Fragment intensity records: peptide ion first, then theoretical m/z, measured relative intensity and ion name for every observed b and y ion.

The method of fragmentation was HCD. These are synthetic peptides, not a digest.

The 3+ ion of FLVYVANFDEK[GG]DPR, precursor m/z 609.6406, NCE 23
175.119 / 1 "y1"
261.160 / 69 "b2"
272.172 / 95 "y2"
360.228 / 18 "b3"
387.199 / 4 "y3"
510.741 / 1 "y7²⁺"
523.292 / 7 "b4"
567.762 / 4 "y8²⁺"
603.281 / 18 "y9²⁺"
622.360 / 5 "b5"
629.337 / 4 "y4"
652.815 / 21 "y10²⁺"
693.397 / 3 "b6"
734.347 / 60 "y11²⁺"
758.379 / 4 "y5"
778.375 / 11 "b12²⁺"
783.881 / 100 "y12²⁺"
807.440 / 1 "b7"
840.423 / 8 "y13²⁺"
873.406 / 9 "y6"
1020.474 / 5 "y7"
1134.517 / 6 "y8"
1205.555 / 7 "y9"
1304.623 / 2 "y10"

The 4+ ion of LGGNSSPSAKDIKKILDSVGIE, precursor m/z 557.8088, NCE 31
148.060 / 100 "y1"
171.113 / 20 "b2"
228.134 / 5 "b3"
261.145 / 9 "y2"
318.166 / 2 "y3"
342.177 / 4 "b4"
429.209 / 2 "b5"
507.746 / 1 "b11²⁺"
516.241 / 1 "b6"
604.667 / 2 "b18³⁺"
637.690 / 1 "b19³⁺"
656.697 / 11 "b20³⁺"
748.925 / 1 "b15²⁺"
805.467 / 1 "b16²⁺"
856.993 / 2 "y16²⁺"
862.981 / 2 "b17²⁺"
900.509 / 6 "y17²⁺"
906.497 / 1 "b18²⁺"
956.031 / 3 "b19²⁺"
984.542 / 25 "b20²⁺"
1014.485 / 1 "b11"

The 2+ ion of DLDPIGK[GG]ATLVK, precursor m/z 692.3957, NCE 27
147.113 / 6 "y1"
229.118 / 14 "b2"
246.181 / 4 "y2"
344.145 / 14 "b3"
359.265 / 2 "y3"
441.198 / 7 "b4"
460.313 / 4 "y4"
472.300 / 2 "y8²⁺"
520.827 / 100 "y9²⁺"
531.350 / 6 "y5"
554.282 / 2 "b5"
578.340 / 30 "y10²⁺"
611.304 / 1 "b6"
634.882 / 2 "y11²⁺"
773.488 / 4 "y6"
830.509 / 29 "y7"
853.441 / 2 "b7"
943.594 / 7 "y8"
1040.646 / 35 "y9"
1138.610 / 1 "b10"
1155.673 / 9 "y10"
1237.679 / 3 "b11"